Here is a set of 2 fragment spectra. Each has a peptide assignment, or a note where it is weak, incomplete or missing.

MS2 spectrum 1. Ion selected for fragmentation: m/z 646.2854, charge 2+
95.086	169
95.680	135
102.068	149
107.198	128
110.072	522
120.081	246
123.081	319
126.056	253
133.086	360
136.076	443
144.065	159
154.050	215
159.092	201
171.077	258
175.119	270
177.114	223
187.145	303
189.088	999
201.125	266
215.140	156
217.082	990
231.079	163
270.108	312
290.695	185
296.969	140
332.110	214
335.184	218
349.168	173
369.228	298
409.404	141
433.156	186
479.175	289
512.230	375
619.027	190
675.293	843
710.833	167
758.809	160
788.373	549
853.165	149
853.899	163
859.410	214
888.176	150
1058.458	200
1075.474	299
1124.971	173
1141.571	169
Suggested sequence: SEDTALYYCAR (tentative); alternatively SEDTAIYYCAR (tentative)
The I/L forms fit the peaks equally well.
Annotation (top candidate):
136.076: immonium Y
175.119: y1
189.088: a2
217.082: b2
332.110: b3
349.168: y3
433.156: b4
512.230: y4
675.293: y5
788.373: y6
859.410: y7
1058.458: y9-NH3
1075.474: y9

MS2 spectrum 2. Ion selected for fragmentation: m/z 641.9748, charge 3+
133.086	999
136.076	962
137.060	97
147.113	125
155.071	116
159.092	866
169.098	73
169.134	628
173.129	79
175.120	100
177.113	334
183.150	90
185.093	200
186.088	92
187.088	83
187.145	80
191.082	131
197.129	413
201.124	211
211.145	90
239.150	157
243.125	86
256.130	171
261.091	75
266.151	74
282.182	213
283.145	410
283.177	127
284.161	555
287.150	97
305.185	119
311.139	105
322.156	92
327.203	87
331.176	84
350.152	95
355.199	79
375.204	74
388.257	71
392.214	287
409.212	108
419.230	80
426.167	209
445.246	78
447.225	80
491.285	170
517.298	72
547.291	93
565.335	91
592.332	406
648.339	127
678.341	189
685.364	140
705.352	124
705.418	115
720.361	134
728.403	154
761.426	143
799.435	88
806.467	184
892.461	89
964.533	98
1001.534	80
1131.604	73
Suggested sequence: YFDYWGQGTTITVSSAK (tentative); alternatively YFDYWGQGTTLTVSSAK (tentative)
The I/L forms fit the peaks equally well.
Annotation (top candidate):
136.076: immonium Y
147.113: y1
159.092: immonium W
201.124: y2-NH3
283.145: a2
305.185: y3
311.139: b2
392.214: y4
426.167: b3
491.285: y5
592.332: y6
705.418: y7
806.467: y8
964.533: y10
1131.604: y12-H2O

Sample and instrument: Enzyme used for proteolysis: trypsin. The instrument in this experiment was Q Exactive HF; ions were fragmented by HCD.